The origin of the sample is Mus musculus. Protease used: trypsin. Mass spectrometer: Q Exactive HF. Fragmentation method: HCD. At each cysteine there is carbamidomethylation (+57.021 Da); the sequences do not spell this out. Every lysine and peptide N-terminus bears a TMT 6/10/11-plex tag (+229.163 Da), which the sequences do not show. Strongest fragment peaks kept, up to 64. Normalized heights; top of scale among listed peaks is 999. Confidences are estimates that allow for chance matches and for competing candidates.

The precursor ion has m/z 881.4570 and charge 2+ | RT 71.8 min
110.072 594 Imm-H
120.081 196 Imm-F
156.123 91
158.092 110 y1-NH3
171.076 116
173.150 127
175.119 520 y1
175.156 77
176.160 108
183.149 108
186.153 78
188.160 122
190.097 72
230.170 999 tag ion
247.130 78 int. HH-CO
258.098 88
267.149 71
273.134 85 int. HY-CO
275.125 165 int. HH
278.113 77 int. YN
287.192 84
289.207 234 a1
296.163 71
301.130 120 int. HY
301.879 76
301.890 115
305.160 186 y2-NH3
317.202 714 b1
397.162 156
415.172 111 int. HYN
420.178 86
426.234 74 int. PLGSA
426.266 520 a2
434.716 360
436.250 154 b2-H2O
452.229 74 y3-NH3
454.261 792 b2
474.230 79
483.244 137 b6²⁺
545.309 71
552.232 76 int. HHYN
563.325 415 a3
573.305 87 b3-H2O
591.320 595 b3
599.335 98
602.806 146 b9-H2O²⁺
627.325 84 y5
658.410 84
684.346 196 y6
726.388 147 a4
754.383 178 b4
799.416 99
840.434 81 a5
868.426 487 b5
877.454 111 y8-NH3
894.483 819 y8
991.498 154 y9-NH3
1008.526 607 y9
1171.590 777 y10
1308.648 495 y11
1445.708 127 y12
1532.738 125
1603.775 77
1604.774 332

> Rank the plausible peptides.
SHHYNPLGSAFFR
Reliability: almost certain

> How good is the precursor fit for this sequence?
Theoretical m/z 881.4548; mass error +2.5 ppm.

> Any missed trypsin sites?
None present.

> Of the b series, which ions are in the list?
b1, b2, b3, b4, b5 and b6.

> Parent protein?
Nebulette (Nebl, Q0II04), residues 243 to 255.